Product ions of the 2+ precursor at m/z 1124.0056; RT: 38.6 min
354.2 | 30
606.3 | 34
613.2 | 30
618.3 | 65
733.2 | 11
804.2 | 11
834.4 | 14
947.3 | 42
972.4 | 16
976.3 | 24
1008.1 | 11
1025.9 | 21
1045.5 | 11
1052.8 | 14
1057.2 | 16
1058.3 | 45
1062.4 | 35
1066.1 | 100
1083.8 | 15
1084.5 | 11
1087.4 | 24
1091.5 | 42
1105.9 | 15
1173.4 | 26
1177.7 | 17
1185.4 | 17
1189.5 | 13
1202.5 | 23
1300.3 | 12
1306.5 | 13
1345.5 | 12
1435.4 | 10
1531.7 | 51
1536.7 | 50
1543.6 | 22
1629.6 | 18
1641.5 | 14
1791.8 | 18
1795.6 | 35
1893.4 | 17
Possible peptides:
#1 [TMT6plex]-QAS[Phospho]DTEEDDITDNQK[TMT6plex] | moderate, 80%
#2 [TMT6plex]-QASDT[Phospho]EEDDITDNQK[TMT6plex] | very weak, 20%
Too few site-determining ions to place the modification firmly.
Precursor neutral mass: 2245.997 Da
Annotated peaks under the best match:
- 618.3: y_3
- 1531.7: b_12-98
- 1536.7: y_11
- 947.3: y_6
- 1062.4: y_7
- 613.2: b_4-98
- 1087.4: b_8-98
- 1202.5: b_9-98
- 1791.8: y_14-98
- 1629.6: b_12
- 1177.7: y_8
- 1185.4: b_8
- 972.4: b_7-98
- 834.4: y_5
- 1306.5: y_9
- 1300.3: b_9
- 1045.5: y_7-17
- 733.2: y_4
- 1435.4: y_10

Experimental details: Organism(s): Homo sapiens. Conditions of this sample: strain: HEK293T; material: cells; extract: phosphopeptide enrichment (Fe-NTA); fraction: 1. The protease here was trypsin. Fragment spectra were generated by CID and measured on Orbitrap Fusion Lumos. The fragment scans are low resolution (about ±0.5 m/z).